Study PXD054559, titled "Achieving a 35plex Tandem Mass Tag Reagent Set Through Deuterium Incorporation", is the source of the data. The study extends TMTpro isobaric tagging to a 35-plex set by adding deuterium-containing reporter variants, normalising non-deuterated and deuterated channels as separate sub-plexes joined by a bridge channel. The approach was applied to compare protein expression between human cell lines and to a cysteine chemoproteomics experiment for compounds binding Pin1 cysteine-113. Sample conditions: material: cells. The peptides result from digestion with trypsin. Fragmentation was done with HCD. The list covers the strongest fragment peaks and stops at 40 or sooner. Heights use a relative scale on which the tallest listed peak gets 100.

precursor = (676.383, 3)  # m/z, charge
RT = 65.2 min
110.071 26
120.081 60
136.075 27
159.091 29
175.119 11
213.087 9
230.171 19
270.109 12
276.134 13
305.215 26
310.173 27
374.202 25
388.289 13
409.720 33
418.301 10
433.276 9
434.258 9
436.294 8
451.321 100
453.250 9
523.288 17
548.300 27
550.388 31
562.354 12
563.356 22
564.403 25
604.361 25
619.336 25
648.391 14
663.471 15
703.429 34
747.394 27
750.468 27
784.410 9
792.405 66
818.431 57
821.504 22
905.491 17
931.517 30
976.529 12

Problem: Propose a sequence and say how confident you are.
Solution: [TMTpro]-QDAQALFQAGELK[TMTpro], probability 99%

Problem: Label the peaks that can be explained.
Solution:
451.321,y1
120.081,immonium F
818.431,b5
931.517,b6
747.394,b4
750.468,y4
548.300,b2
305.215,cleaved tag
619.336,b3
564.403,y2
821.504,y5
276.134,int FQ
433.276,b1

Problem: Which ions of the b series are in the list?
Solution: b1, b2, b3, b4, b5 and b6.